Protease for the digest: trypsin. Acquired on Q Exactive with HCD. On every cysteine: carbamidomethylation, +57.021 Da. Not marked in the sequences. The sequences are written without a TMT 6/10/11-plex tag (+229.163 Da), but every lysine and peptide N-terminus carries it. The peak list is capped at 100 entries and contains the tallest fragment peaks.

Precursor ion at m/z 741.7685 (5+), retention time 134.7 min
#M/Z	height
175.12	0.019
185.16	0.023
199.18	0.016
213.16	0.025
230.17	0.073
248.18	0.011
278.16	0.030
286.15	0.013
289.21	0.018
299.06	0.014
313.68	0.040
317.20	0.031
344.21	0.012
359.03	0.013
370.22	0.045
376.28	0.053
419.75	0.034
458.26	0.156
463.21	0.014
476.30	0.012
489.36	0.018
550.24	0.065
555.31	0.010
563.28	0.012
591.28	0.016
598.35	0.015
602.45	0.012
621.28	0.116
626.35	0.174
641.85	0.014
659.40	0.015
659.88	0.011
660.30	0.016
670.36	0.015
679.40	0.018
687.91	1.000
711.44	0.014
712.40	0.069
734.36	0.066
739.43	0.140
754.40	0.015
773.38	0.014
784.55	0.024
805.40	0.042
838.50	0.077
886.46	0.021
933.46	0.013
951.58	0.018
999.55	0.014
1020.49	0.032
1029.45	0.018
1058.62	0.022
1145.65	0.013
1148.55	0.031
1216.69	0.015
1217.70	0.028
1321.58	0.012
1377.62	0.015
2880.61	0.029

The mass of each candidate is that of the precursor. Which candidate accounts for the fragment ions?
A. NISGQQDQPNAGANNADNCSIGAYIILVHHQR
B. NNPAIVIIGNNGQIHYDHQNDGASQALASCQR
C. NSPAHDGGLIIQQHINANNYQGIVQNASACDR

B: NNPAIVIIGNNGQIHYDHQNDGASQALASCQR. b and y ions that find a matching peak: 2 for A, 18 for B and 2 for C.

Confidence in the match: high
Peak labels: 626.35 [b4], 458.26 [b2], 739.43 [b5], 621.28 [y5], 838.50 [b6], 230.17 [tag ion], 734.36 [y6], 550.24 [y4], 805.40 [y7], 1020.49 [y9], 1148.55 [y11], 175.12 [y1], 1029.45 [y18++], 951.58 [b7], 598.35 [a4], 1377.62 [y13], 463.21 [y3], 711.44 [a5], 286.15 [y2-NH3], 933.46 [y8], 344.21 [b1], 555.31 [b3]